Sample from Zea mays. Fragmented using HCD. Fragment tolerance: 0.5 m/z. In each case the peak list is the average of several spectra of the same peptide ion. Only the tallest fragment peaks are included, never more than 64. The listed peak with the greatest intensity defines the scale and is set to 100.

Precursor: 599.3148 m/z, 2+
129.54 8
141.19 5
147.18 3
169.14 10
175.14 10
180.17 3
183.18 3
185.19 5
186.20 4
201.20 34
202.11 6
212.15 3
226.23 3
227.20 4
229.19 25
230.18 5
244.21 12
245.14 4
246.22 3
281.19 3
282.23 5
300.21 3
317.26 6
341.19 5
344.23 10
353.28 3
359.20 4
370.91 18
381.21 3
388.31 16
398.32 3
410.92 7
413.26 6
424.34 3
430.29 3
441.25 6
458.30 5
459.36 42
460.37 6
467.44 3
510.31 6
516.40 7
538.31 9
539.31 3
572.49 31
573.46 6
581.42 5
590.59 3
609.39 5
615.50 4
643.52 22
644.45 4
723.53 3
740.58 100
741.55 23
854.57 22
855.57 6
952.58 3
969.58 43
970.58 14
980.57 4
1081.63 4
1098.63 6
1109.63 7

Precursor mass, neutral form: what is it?
From (m/z − 1.00728) × 2 we get 1196.615 Da.

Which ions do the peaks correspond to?
y1 at 175.14, a2 at 201.20, b2 at 229.19, y2 at 246.22, y3-NH3 at 300.21, y3 at 317.26, b3 at 344.23, y8++ at 370.91, y4 at 388.31, a4 at 430.29, b4-NH3 at 441.25, b4 at 458.30, y5 at 459.36, y5 iso1 at 460.37, b5-NH3 at 538.31, b5-NH3 iso1 at 539.31, y6 at 572.49, y6 iso1 at 573.46, b6-NH3 at 609.39, y7 at 643.52, y7 iso1 at 644.45, y8-NH3 at 723.53, y8 at 740.58, y8 iso1 at 741.55, y9 at 854.57, y9 iso1 at 855.57, y10 at 969.58, y10 iso1 at 970.58, y11-NH3 at 1081.63, y11 at 1098.63

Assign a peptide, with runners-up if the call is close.
1) VEDNPALAAAAR 99%

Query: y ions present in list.
y1, y2, y3, y4, y5, y6, y7, y8, y9, y10 and y11.

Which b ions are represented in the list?
b2, b3 and b4.

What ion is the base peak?
m/z 740.58 represents y8, namely the last 8 residues (PALAAAAR), charge 1+.